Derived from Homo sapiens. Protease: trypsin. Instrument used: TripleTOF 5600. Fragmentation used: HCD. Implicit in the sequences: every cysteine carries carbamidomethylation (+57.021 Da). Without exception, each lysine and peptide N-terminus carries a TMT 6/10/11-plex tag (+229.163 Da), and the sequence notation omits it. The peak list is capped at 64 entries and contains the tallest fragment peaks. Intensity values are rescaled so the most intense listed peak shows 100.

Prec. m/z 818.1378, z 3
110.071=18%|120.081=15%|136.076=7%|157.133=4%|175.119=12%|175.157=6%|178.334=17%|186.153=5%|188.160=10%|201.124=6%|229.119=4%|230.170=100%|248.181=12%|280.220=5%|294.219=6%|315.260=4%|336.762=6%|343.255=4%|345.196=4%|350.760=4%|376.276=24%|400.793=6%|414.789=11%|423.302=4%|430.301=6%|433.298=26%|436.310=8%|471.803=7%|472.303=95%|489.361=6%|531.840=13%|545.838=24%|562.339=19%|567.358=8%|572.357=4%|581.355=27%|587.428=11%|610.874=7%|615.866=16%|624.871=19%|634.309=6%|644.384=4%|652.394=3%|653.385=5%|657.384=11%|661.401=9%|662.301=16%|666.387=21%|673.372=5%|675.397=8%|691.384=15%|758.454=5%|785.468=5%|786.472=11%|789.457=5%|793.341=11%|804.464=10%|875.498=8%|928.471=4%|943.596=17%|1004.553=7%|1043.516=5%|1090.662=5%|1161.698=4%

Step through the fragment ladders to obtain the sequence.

The uncharged mass of the precursor at m/z 818.1378 (3+) is 2451.392 Da.

Reading the y ions from the C-terminus, with water plus a proton (19.018) as the start:
y1 376.276: +357.258 = K(+229.16)
y2 433.298: +57.022 = G
y3 562.339: +129.041 = E
y4 691.384: +129.045 = E
y5 804.464: +113.080 = L/I
y6 875.498: +71.034 = A
y7 1004.553: +129.055 = E
Delta (MH+ - last y): 1447.85 = residues not identified by this step

b ladder as read from the N-terminus, with a proton (1.007) as the base:
b1 587.428: +586.421 = K(+229.16) with the terminal +229.16
b ion 943.596: +356.168 = residues not identified by this step
b ion 1090.662: +147.066 = F
b ion 1161.698: +71.036 = A

Given the precursor mass, the b ion at 1161.698 and the y ion at 1004.553 break bonds that are 287.16 apart: tentatively M + R, order unknown

So far the sequence reads K<gap 356.168>FA<gap 287.16>EALEEGK, with masses in place of the unread parts. Mass does not tell L from I, so L stands for either.

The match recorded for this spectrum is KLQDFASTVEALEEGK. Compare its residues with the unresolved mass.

356.168 = LQD (calculated 356.170)
287.16 = STV (calculated 287.148)
Total: 2451.383 Da calculated, 2451.392 Da from the precursor.

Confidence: 99%
Peak assignments:
ion	m/z
imm(F)	120.081
int. TV	201.124
int. VE	229.119
intact tag	230.170
b1++	294.219
b2++	350.760
y1	376.276
b3++	414.789
y2	433.298
b4++	472.303
b5++	545.838
y3	562.339
b6++	581.355
b1	587.428
b7-H2O++	615.866
b7++	624.871
b8-H2O++	666.387
y4-H2O	673.372
b8++	675.397
y4	691.384
b10++	789.457
y5	804.464
y6	875.498
b4	943.596
y7	1004.553
b5	1090.662
b6	1161.698